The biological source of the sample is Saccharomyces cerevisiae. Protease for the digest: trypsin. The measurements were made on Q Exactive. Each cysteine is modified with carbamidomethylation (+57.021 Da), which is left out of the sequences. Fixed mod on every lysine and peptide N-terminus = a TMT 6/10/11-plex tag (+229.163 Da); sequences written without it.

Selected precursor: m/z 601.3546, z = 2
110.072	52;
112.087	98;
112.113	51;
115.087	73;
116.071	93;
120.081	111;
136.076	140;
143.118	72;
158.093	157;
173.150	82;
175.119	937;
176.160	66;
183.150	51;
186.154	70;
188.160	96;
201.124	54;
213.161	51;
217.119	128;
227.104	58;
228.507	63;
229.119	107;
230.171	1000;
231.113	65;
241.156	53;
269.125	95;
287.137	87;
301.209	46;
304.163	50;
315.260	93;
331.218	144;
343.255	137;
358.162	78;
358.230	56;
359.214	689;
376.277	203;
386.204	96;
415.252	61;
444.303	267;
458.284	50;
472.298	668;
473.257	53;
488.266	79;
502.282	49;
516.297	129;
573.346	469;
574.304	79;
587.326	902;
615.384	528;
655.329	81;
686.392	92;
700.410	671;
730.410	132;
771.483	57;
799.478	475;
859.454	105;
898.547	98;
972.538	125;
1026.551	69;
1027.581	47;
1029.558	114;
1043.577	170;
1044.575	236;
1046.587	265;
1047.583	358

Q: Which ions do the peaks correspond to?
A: 230.171 -> cleaved tag, 175.119 -> y1, 587.326 -> b3, 700.410 -> b4, 472.298 -> b2, 615.384 -> y5, 799.478 -> b5, 444.303 -> a2, 158.093 -> y1-NH3, 343.255 -> b1, 730.410 -> y6, 229.119 -> int(DI), 859.454 -> y7, 112.087 -> imm(R-NH3), 898.547 -> b6, 386.204 -> y3-NH3, 315.260 -> a1, 287.137 -> y2-NH3, 358.162 -> int(EDI), 771.483 -> a5, 201.124 -> int(DI-CO), 213.161 -> int(IV), 304.163 -> y2, 1027.581 -> b7

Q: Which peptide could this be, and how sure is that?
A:
1) LEDIVVER, 99%